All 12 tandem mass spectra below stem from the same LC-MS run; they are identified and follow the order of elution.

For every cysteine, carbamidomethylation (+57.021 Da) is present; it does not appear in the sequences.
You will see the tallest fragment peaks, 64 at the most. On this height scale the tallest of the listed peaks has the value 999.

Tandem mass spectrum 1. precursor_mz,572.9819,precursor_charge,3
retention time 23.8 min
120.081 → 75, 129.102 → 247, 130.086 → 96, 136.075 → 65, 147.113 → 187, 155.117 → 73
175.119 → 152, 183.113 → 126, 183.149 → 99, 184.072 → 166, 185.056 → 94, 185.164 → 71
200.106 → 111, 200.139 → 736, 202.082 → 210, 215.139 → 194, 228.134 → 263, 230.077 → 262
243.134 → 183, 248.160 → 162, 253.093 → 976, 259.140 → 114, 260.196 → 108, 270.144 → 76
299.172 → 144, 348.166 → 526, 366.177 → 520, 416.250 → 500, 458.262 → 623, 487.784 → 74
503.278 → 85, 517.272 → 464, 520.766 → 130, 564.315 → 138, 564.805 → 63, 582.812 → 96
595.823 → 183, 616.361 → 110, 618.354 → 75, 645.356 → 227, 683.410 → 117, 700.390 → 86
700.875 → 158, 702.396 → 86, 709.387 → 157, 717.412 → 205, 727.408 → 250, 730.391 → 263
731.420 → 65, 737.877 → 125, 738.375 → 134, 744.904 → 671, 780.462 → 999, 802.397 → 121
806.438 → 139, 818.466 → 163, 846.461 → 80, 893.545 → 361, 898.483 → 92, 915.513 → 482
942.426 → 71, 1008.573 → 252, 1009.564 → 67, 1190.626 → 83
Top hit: NLAQVTDKDLDTVKR picked at isotope +1
Certainty: firm
Calculated mass: 1714.9214 Da; Bond coverage: 8 of 14; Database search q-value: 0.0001; From protein: PurE domain-containing protein (PSYICH_LOCUS7516, A0A9P0GA29); Order not fixed by the main ion series: N1-L2, T6-D7, D9-L10, D11-K14
Marked peaks: 175.119 -> y1; 200.139 -> a2; 228.134 -> b2; 299.172 -> b3; 487.784 -> y8^2+; 595.823 -> y10^2+; 618.354 -> y5; 645.356 -> y11^2+; 700.875 -> y12-NH3^2+; 709.387 -> y12^2+; 744.904 -> y13^2+; 846.461 -> y7; 1190.626 -> y10

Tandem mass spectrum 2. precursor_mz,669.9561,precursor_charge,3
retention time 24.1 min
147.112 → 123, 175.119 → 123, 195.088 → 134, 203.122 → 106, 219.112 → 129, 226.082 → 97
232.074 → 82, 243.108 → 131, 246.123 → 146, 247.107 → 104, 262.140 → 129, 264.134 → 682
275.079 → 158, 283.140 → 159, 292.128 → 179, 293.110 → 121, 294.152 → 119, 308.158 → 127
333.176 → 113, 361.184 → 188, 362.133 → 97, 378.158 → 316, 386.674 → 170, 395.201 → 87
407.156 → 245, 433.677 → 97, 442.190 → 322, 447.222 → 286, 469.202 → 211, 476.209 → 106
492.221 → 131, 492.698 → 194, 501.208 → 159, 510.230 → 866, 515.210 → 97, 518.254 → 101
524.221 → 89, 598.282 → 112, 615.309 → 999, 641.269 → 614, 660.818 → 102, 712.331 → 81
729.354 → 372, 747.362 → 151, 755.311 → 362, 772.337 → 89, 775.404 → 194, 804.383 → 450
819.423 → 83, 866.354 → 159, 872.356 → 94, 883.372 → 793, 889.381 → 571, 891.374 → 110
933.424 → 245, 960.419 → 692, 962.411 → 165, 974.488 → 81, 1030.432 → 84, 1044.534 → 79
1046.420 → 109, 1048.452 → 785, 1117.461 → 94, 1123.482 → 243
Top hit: HGVTDMNQYACNPANADK picked at isotope +2
Certainty: firm
Calculated mass: 2004.8418 Da; Bond coverage: 16 of 17; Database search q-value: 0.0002; From protein: Hydroxysteroid dehydrogenase-like protein 2 (PSYICH_LOCUS8619, A0A9P0GF12); Order not fixed by the main ion series: H1-G2
Marked peaks: 147.112 -> y1; 195.088 -> b2; 232.074 -> AC internal; 243.108 -> NQ internal; 262.140 -> y2; 264.134 -> QY-CO internal; 275.079 -> CN internal; 283.140 -> NPA internal; 292.128 -> QY internal; 294.152 -> b3; 308.158 -> y6^2+; 333.176 -> y3; 378.158 -> b7^2+; 395.201 -> b4; 433.677 -> b8-NH3^2+; 442.190 -> b8^2+; 447.222 -> y4; 469.202 -> PANAD internal; 492.221 -> b5-H2O; 510.230 -> b5; 515.210 -> b9-NH3^2+; 518.254 -> y5; 598.282 -> y6-NH3; 615.309 -> y6; 641.269 -> b6; 712.331 -> y7-NH3; 729.354 -> y7; 755.311 -> b7; 866.354 -> b8-NH3; 872.356 -> y8-NH3; 883.372 -> b8; 889.381 -> y8; 960.419 -> y9; 1046.420 -> b9; 1117.461 -> b10; 1123.482 -> y10

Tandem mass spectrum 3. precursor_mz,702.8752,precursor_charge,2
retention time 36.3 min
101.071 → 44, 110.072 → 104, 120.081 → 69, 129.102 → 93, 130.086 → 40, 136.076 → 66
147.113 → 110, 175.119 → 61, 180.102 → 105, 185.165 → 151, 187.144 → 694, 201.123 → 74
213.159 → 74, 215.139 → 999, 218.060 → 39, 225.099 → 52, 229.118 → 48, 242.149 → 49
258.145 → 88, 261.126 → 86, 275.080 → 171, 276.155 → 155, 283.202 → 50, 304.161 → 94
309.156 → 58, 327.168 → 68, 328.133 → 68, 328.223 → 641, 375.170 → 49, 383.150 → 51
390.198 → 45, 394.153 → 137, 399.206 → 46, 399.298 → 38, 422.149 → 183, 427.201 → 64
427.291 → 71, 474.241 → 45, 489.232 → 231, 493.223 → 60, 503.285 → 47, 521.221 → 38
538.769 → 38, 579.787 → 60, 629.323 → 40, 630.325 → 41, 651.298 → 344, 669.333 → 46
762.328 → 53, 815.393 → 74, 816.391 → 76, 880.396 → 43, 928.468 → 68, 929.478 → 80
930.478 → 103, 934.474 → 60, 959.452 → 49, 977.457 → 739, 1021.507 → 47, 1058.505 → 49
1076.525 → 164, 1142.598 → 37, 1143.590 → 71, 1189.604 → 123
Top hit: TIIVPTQPYDEK picked at isotope +1
Certainty: firm
Calculated mass: 1402.7344 Da; Bond coverage: 7 of 11; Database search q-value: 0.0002; From protein: RuvB-like helicase (PSYICH_LOCUS12951, A0A9P0GEB5); Order not fixed by the main ion series: T1-I2, T6-Q7, P8-D10
Marked peaks: 101.071 -> imm(Q); 129.102 -> y1-H2O; 130.086 -> y1-NH3; 136.076 -> imm(Y); 147.113 -> y1; 185.165 -> IV-CO internal; 187.144 -> a2; 213.159 -> IV internal; 215.139 -> b2; 258.145 -> y2-H2O; 276.155 -> y2; 309.156 -> PTQ-H2O internal; 327.168 -> PTQ internal; 328.223 -> b3; 399.298 -> a4; 427.291 -> b4; 489.232 -> y8^2+; 538.769 -> y9^2+; 651.298 -> y5; 762.328 -> y6-NH3; 880.396 -> y7; 959.452 -> y8-H2O; 977.457 -> y8; 1058.505 -> y9-H2O; 1076.525 -> y9; 1189.604 -> y10

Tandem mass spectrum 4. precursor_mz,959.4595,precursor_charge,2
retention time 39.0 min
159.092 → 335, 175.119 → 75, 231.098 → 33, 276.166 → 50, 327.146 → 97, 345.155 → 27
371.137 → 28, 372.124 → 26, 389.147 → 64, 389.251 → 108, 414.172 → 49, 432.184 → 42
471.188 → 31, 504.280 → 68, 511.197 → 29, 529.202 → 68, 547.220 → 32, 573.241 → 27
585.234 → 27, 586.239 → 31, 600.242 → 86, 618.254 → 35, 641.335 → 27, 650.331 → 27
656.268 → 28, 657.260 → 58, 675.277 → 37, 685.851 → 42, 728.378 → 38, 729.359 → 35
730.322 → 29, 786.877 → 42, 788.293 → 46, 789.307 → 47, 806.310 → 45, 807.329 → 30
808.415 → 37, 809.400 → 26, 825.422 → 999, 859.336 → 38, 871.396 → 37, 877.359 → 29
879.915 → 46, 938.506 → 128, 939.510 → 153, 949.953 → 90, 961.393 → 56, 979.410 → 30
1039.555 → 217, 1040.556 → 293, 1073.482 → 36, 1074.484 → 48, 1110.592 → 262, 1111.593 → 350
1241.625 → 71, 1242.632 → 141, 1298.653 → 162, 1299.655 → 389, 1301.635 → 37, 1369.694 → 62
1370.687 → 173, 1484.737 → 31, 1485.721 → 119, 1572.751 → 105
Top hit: GTWSDAGMATIPSHDITR picked at isotope +2
Certainty: firm
Calculated mass: 1914.8894 Da; Bond coverage: 15 of 17; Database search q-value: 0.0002; From protein: non-specific serine/threonine protein kinase (PSYICH_LOCUS4557, A0A9P0CR31); Order not fixed by the main ion series: G1-W3
Marked peaks: 159.092 -> imm(W); 175.119 -> y1; 276.166 -> y2; 327.146 -> b3-H2O; 345.155 -> b3; 371.137 -> WSD-H2O internal; 389.147 -> WSD internal; 389.251 -> y3; 414.172 -> b4-H2O; 432.184 -> b4; 504.280 -> y4; 529.202 -> b5-H2O; 547.220 -> b5; 600.242 -> b6-H2O; 618.254 -> b6; 641.335 -> y5; 657.260 -> b7-H2O; 675.277 -> b7; 728.378 -> y6; 788.293 -> b8-H2O; 806.310 -> b8; 825.422 -> y7; 859.336 -> b9-H2O; 871.396 -> b17^2+; 877.359 -> b9; 938.506 -> y8; 939.510 -> y8 13C; 949.953 -> prec-NH3^2+; 1039.555 -> y9; 1040.556 -> y9 13C; 1073.482 -> b11-H2O; 1074.484 -> b11-H2O 13C; 1110.592 -> y10; 1111.593 -> y10 13C; 1241.625 -> y11; 1242.632 -> y11 13C; 1298.653 -> y12; 1299.655 -> y12 13C; 1369.694 -> y13; 1370.687 -> y13 13C; 1484.737 -> y14

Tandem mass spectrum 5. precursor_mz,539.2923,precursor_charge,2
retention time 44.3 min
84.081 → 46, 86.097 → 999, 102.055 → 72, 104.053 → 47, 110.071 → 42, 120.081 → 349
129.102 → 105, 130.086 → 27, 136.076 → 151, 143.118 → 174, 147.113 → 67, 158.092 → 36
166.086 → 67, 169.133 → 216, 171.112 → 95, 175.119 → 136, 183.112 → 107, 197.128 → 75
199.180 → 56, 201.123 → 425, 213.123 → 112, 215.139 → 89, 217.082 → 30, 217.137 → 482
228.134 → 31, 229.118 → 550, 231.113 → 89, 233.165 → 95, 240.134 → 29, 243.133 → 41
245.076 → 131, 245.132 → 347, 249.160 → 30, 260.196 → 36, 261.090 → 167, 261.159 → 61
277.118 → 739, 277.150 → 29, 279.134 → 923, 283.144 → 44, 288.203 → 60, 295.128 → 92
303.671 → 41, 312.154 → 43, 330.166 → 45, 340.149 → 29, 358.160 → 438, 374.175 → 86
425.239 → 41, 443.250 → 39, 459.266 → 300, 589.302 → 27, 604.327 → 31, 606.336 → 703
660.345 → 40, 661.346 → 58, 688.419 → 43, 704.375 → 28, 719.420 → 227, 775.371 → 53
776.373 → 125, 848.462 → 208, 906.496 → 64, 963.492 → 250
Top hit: IDEIFGNIR picked at isotope +1
Certainty: firm
Calculated mass: 1075.5662 Da; Bond coverage: 7 of 8; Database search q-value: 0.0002; From protein: H/ACA ribonucleoprotein complex subunit (PSYICH_LOCUS12787, A0A9P0D7K2); Order not fixed by the main ion series: G6-N7
Marked peaks: 86.097 -> imm(L/I); 102.055 -> imm(E); 120.081 -> imm(F); 158.092 -> y1-NH3; 175.119 -> y1; 201.123 -> a2; 215.139 -> EI-CO internal; 217.082 -> DE-CO internal; 228.134 -> NI internal; 229.118 -> b2; 233.165 -> IF-CO internal; 243.133 -> EI internal; 245.076 -> DE internal; 261.159 -> IF internal; 288.203 -> y2; 303.671 -> y5^2+; 330.166 -> a3; 340.149 -> b3-H2O; 358.160 -> b3; 459.266 -> y4; 606.336 -> y5; 719.420 -> y6; 848.462 -> y7; 963.492 -> y8

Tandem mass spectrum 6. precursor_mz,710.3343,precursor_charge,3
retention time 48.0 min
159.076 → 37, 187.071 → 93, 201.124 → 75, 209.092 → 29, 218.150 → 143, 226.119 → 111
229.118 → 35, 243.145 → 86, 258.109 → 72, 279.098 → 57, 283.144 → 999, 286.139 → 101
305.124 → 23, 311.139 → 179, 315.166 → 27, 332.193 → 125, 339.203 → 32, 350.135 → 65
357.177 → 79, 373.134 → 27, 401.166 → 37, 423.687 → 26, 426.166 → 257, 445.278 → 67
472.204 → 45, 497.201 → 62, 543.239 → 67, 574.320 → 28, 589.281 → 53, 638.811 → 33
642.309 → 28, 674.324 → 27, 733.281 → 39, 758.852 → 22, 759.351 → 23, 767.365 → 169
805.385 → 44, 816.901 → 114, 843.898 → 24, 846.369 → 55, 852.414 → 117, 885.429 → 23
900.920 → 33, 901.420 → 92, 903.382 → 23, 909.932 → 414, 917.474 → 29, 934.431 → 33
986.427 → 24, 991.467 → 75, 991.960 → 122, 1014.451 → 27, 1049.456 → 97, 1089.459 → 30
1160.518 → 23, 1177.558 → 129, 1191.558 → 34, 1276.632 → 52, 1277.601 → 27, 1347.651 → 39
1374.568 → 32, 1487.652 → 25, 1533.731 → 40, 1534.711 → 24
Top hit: FYN(deam)AVDAAVKDECAELNKA
Certainty: firm
Calculated mass: 2127.9783 Da; Bond coverage: 15 of 18; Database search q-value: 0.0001; From protein: Uncharacterized protein (PSYICH_LOCUS2365, A0A9P0CK82); Order not fixed by the main ion series: D6-A7, C13-A14, K18-A19
Marked peaks: 159.076 -> N(deam)A-CO internal; 187.071 -> N(deam)A internal; 201.124 -> y2-NH3; 218.150 -> y2; 243.145 -> NK internal; 258.109 -> DAA internal; 279.098 -> YN(deam) internal; 283.144 -> a2; 286.139 -> N(deam)AV internal; 311.139 -> b2; 315.166 -> y3-NH3; 332.193 -> y3; 350.135 -> YN(deam)A internal; 357.177 -> ELN internal; 401.166 -> N(deam)AVD internal; 426.166 -> b3; 445.278 -> y4; 497.201 -> b4; 574.320 -> y5; 589.281 -> y10^2+; 638.811 -> y11^2+; 674.324 -> y12^2+; 758.852 -> y14-NH3^2+; 759.351 -> y14-NH3^2+ 13C; 767.365 -> y14^2+; 805.385 -> y7; 816.901 -> y15^2+; 843.898 -> y16-NH3^2+; 852.414 -> y16^2+; 900.920 -> y17-H2O^2+; 901.420 -> y17-NH3^2+; 909.932 -> y17^2+; 934.431 -> y8; 991.467 -> y18^2+; 991.960 -> y18^2+ 13C; 1049.456 -> y9; 1160.518 -> y10-NH3; 1177.558 -> y10; 1276.632 -> y11; 1347.651 -> y12; 1533.731 -> y14

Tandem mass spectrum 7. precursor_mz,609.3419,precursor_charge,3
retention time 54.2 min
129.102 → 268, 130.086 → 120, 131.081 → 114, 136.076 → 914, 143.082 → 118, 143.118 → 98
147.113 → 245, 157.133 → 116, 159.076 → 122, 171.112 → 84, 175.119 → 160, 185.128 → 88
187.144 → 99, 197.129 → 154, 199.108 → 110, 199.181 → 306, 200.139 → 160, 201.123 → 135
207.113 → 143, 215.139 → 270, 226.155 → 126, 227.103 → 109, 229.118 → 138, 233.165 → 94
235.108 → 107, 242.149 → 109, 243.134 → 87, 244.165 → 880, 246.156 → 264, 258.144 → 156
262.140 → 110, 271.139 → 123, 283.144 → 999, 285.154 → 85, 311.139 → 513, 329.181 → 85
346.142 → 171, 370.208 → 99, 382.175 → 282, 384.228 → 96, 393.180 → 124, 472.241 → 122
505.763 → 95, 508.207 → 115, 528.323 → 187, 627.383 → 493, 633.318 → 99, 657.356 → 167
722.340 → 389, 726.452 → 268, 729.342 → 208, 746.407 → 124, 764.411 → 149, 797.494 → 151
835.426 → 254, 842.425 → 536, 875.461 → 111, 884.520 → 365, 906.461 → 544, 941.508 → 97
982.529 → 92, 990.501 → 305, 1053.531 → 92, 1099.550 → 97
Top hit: AAVEKDDLVSAVVNGIPK picked at isotope +1
Certainty: firm
Calculated mass: 1823.9993 Da; Bond coverage: 10 of 17; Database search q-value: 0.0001; From protein: MICOS complex subunit MIC60 (PSYICH_LOCUS14393, A0A9P0D8Y2); Order not fixed by the main ion series: E4-D7, V13-I16
Marked peaks: 129.102 -> y1-H2O; 130.086 -> y1-NH3; 143.082 -> b2; 147.113 -> y1; 226.155 -> y2-H2O; 242.149 -> b3; 244.165 -> y2; 258.144 -> VSA internal; 271.139 -> VNG internal; 285.154 -> NGI internal; 370.208 -> VVNG internal; 384.228 -> AVVN internal; 472.241 -> VEKD internal; 505.763 -> b10-H2O^2+; 627.383 -> y6; 726.452 -> y7; 729.342 -> b7; 797.494 -> y8; 842.425 -> b8; 884.520 -> y9

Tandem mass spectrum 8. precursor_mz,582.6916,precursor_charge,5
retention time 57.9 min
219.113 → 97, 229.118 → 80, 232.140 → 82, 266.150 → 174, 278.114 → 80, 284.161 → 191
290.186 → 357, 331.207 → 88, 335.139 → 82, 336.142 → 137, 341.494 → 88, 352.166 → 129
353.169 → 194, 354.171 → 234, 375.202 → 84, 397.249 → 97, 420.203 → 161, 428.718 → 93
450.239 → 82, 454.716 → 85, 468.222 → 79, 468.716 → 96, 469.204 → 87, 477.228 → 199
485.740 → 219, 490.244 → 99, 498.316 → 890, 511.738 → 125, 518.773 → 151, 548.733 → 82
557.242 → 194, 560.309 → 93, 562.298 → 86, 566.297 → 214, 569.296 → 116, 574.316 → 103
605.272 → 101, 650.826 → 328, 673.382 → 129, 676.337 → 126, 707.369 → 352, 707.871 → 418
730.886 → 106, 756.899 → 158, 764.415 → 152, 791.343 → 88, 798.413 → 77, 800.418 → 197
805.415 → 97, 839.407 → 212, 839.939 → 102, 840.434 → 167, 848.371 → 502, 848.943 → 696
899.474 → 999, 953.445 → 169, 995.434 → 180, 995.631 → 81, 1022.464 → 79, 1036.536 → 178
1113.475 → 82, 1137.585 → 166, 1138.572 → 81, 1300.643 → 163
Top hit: GGPVHIDYNCVPSVIYTHPEVGWVGR picked at isotope +1
Certainty: firm
Calculated mass: 2907.4126 Da; Bond coverage: 16 of 25; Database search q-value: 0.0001; From protein: Dihydrolipoyl dehydrogenase (PSYICH_LOCUS2886, A0A9P0G820); Order not fixed by the main ion series: G1-D7, P19-E20, G22-W23, G25-R26
Marked peaks: 229.118 -> ID internal; 232.140 -> y2; 266.150 -> VPS-H2O internal; 278.114 -> YN internal; 284.161 -> VPS internal; 331.207 -> y3; 420.203 -> b8^2+; 450.239 -> y8^2+; 468.222 -> b9-H2O^2+; 468.716 -> b9-NH3^2+; 477.228 -> b9^2+; 518.773 -> y9^2+; 548.733 -> b10-NH3^2+; 557.242 -> b10^2+; 560.309 -> PSVIY internal; 562.298 -> PVHID internal; 566.297 -> y15^3+; 569.296 -> y10^2+; 574.316 -> y5; 650.826 -> y11^2+; 673.382 -> y6; 676.337 -> b7; 707.369 -> y12^2+; 707.871 -> y12^2+ 13C; 756.899 -> y13^2+; 800.418 -> y14^2+; 839.407 -> b8; 839.939 -> y15-H2O^2+; 840.434 -> y15-NH3^2+; 848.943 -> y15^2+; 899.474 -> y8; 953.445 -> b9; 1036.536 -> y9; 1113.475 -> b10; 1137.585 -> y10; 1300.643 -> y11

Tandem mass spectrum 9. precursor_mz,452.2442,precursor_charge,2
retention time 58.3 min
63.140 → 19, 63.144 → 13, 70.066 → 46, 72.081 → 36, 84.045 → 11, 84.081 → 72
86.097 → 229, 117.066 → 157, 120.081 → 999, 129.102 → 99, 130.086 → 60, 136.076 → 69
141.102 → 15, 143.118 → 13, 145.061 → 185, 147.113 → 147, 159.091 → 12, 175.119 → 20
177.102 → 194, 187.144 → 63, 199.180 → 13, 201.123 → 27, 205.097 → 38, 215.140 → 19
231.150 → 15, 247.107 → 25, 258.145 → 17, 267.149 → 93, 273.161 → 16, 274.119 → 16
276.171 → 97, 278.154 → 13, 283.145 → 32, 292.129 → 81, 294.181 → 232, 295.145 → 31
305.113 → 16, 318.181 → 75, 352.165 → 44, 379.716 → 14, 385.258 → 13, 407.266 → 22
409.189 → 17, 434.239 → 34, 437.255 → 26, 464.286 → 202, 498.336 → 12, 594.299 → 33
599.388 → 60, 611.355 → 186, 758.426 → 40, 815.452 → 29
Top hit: SGFFGIFK picked at isotope +1
Certainty: firm
Calculated mass: 901.4698 Da; Bond coverage: 7 of 7; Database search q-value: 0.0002; From protein: Ankyrin-2 (PSYICH_LOCUS9290, A0A9P0CU19); Order not fixed by the main ion series: none
Marked peaks: 84.081 -> imm(K-NH3); 86.097 -> imm(L/I); 117.066 -> a2; 120.081 -> imm(F); 129.102 -> y1-H2O; 130.086 -> y1-NH3; 145.061 -> b2; 147.113 -> y1; 177.102 -> GF-CO internal; 205.097 -> GF internal; 267.149 -> FF-CO internal; 274.119 -> b3-H2O; 276.171 -> y2-H2O; 292.129 -> b3; 294.181 -> y2; 295.145 -> FF internal; 318.181 -> FGI internal; 352.165 -> GFF internal; 379.716 -> y6^2+; 407.266 -> y3; 409.189 -> GFFG internal; 464.286 -> y4; 611.355 -> y5; 758.426 -> y6; 815.452 -> y7

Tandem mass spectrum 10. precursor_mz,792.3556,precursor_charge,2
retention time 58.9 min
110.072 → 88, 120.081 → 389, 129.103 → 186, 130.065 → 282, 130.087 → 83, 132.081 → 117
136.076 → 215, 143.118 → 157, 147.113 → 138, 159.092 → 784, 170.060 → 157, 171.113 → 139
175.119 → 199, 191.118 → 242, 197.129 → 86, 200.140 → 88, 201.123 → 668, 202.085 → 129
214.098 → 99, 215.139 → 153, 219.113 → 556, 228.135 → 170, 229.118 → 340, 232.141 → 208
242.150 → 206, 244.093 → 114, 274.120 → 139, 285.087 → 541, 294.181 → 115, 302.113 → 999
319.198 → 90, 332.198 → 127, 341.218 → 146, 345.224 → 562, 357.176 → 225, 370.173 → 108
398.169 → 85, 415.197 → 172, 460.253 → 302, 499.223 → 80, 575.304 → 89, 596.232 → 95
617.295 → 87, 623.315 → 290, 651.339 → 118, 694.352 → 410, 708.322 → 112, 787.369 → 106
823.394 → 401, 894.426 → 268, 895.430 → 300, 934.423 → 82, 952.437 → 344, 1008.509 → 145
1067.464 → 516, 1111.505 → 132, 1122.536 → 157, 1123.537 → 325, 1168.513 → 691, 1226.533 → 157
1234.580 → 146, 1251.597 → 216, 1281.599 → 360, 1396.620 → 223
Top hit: WDLTDEEAYDLGR picked at isotope +1
Certainty: firm
Calculated mass: 1581.6947 Da; Bond coverage: 12 of 12; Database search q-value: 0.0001; From protein: Proteasome subunit beta (PSYICH_LOCUS10432, A0A9P0GI51); Order not fixed by the main ion series: none
Marked peaks: 136.076 -> imm(Y); 143.118 -> LG-CO internal; 159.092 -> imm(W); 171.113 -> LG internal; 175.119 -> y1; 197.129 -> LT-H2O internal; 201.123 -> DL-CO internal; 215.139 -> LT internal; 229.118 -> DL internal; 232.141 -> y2; 274.120 -> a2; 302.113 -> b2; 345.224 -> y3; 415.197 -> b3; 460.253 -> y4; 623.315 -> y5; 694.352 -> y6; 823.394 -> y7; 934.423 -> y8-H2O; 952.437 -> y8; 1067.464 -> y9; 1168.513 -> y10; 1281.599 -> y11; 1396.620 -> y12

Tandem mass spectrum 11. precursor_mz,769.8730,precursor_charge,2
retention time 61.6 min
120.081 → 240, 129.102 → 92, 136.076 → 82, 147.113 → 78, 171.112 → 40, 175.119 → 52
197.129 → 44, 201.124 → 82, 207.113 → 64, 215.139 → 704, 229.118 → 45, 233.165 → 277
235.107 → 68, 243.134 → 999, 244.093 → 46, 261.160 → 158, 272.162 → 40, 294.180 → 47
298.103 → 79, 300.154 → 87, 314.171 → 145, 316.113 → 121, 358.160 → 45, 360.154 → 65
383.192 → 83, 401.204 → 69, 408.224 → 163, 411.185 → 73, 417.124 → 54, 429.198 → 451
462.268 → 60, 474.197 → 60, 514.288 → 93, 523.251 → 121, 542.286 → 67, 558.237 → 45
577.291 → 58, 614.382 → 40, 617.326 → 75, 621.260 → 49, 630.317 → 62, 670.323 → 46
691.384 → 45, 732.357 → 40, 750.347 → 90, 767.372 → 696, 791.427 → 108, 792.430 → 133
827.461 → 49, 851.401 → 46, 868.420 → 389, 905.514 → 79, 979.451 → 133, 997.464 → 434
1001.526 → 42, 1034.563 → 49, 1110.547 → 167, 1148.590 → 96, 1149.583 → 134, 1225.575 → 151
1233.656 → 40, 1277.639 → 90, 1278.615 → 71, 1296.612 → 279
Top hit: LEADIETPFN(deam)NFK
Certainty: firm
Calculated mass: 1537.7300 Da; Bond coverage: 11 of 12; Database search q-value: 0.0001; From protein: Apolipophorin (PSYICH_LOCUS3168, A0A9P0CET2); Order not fixed by the main ion series: L1-E2
Marked peaks: 120.081 -> imm(F); 129.102 -> y1-H2O; 147.113 -> y1; 201.124 -> DI-CO internal; 215.139 -> a2; 229.118 -> DI internal; 243.134 -> b2; 294.180 -> y2; 298.103 -> EAD-H2O internal; 300.154 -> ADI internal; 314.171 -> b3; 316.113 -> EAD internal; 358.160 -> DIE internal; 360.154 -> PFN(deam) internal; 401.204 -> a4; 408.224 -> y3; 411.185 -> b4-H2O; 429.198 -> b4; 474.197 -> PFN(deam)N internal; 514.288 -> a5; 523.251 -> y4; 542.286 -> b5; 670.323 -> y5; 750.347 -> y6-NH3; 767.372 -> y6; 868.420 -> y7; 979.451 -> y8-H2O; 997.464 -> y8; 1110.547 -> y9; 1225.575 -> y10; 1296.612 -> y11

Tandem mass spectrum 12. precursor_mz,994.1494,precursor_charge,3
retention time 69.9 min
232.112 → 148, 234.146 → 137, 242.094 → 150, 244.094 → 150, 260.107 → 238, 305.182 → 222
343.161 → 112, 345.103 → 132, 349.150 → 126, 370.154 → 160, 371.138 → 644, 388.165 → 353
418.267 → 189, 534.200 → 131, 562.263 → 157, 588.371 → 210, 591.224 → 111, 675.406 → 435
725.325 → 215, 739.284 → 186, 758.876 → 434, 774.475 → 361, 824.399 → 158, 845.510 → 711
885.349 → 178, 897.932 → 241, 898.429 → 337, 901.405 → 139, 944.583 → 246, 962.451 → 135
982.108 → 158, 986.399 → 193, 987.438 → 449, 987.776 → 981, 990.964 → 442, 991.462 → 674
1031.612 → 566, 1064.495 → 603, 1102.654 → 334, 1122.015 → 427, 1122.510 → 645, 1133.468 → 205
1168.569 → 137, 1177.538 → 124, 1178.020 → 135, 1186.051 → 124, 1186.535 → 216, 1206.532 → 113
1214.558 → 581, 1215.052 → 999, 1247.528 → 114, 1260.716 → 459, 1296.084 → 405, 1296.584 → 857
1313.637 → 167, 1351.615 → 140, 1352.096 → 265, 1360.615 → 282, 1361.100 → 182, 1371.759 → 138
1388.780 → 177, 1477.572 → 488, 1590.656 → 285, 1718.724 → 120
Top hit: FREEYCTFNDDIQGTASVAVSGLLASK picked at isotope +2
Certainty: firm
Calculated mass: 2977.4128 Da; Bond coverage: 19 of 26; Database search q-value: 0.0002; From protein: Malic enzyme (PSYICH_LOCUS2611, A0A9P0CCI7); Order not fixed by the main ion series: F1-E4, G14-T15, G22-L23, S26-K27
Marked peaks: 234.146 -> y2; 305.182 -> y3; 345.103 -> NDD internal; 418.267 -> y4; 562.263 -> b4; 588.371 -> y6; 675.406 -> y7; 725.325 -> b5; 739.284 -> b11^2+; 774.475 -> y8; 845.510 -> y9; 885.349 -> b6; 944.583 -> y10; 986.399 -> b7; 1031.612 -> y11; 1102.654 -> y12; 1133.468 -> b8; 1247.528 -> b9; 1260.716 -> y14; 1371.759 -> y15-NH3; 1388.780 -> y15; 1477.572 -> b11; 1590.656 -> b12; 1718.724 -> b13

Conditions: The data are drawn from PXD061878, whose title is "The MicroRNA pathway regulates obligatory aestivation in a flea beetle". This sample is of Psylliodes chrysocephalus origin. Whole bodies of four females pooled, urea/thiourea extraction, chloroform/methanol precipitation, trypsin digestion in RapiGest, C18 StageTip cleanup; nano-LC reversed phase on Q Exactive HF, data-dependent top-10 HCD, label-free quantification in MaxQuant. The sample was digested using trypsin. Fragmented by HCD.